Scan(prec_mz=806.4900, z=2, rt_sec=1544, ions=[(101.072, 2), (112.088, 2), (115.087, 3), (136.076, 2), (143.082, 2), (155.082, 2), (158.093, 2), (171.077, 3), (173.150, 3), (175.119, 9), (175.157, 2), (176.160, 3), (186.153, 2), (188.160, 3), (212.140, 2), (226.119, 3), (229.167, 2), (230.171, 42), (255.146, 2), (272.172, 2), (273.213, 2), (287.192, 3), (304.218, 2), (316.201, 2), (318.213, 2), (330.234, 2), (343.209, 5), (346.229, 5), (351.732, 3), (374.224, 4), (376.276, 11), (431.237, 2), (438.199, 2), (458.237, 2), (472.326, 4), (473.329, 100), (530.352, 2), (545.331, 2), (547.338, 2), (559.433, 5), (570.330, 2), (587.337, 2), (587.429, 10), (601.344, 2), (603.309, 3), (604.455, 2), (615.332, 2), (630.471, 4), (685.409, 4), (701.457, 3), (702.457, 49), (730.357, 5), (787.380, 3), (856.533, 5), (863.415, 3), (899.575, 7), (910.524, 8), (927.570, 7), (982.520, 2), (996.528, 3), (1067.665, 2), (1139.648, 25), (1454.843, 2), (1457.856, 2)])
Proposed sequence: [TMT6plex]-K[TMT6plex]DPGAPDPK[TMT6plex] (99%)
Modifications: a TMT 6/10/11-plex tag on the N-terminus, a TMT 6/10/11-plex tag on K1 and a TMT 6/10/11-plex tag on K9 | Theoretical neutral mass: 1610.9600 Da | Mass error: +3.4 ppm | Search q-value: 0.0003 | Protein match: Myosin light chain kinase 2, skeletal/cardiac muscle (Mylk2, Q8VCR8) | Protein positions: 52-60 | Precursor neutral mass: 1610.965 Da | Residues whose order the peaks leave open: P3-G4, P6-D7
Ions assigned: y2 (473.33) | b2 (702.46) | intact tag (230.17) | b7 (1139.65) | y1 (376.28) | b1 (587.43) | y7 (910.52) | b5 (927.57) | a5 (899.58) | a1 (559.43) | y4++ (343.21) | b4 (856.53) | y4 (685.41) | int PGA (226.12) | b7++ (570.33) | int PG (155.08) | int PGAPD (438.20)

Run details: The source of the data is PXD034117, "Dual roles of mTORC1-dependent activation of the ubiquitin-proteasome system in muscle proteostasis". Sampled organism(s): Mus musculus. Recorded for this sample: material: skeletal muscle. Protease for the digest: trypsin. Source instrument: Q Exactive HF.